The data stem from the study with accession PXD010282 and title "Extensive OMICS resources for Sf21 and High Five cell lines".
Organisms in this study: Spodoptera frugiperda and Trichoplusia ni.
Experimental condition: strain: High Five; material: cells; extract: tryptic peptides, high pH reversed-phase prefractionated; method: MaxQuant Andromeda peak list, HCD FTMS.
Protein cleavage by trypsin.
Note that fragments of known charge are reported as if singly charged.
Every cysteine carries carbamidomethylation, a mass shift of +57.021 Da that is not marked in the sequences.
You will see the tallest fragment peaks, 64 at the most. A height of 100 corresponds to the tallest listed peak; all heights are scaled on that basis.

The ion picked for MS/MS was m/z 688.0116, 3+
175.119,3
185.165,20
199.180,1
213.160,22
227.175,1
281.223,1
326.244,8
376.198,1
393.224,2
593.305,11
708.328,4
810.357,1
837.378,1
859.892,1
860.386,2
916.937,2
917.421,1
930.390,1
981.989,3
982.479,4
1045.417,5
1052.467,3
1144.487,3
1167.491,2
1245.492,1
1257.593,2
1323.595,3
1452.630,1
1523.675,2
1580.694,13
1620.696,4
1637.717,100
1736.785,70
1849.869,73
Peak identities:
y1	175.12
y3	393.22
y5	593.31
y6	708.33
y7	837.38
y9	1052.47
y10	1167.49
y11	1323.60
y12	1452.63
y13	1523.68
y14	1580.69
y15	1637.72
y16	1736.79
y17	1849.87
y18++	981.99
b2	213.16
b3	326.24
y3-NH3	376.20
y15-NH3	1620.70
y15-H2O++	810.36
y16-H2O++	859.89
y16-NH3++	860.39
a2	185.17
internal LL-CO	199.18
internal LL	227.18
Suggested sequence: VLLVGGAERDNTEDAEFAR, 0.99
Elemental formula: C87H140N26O32; Calculated monoisotopic mass: 2061.0127 Da; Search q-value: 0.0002; Protein: Vinculin (LOC113497872, A0A7E5VYM8); Species: Trichoplusia ni; Measured neutral mass: 2061.013 Da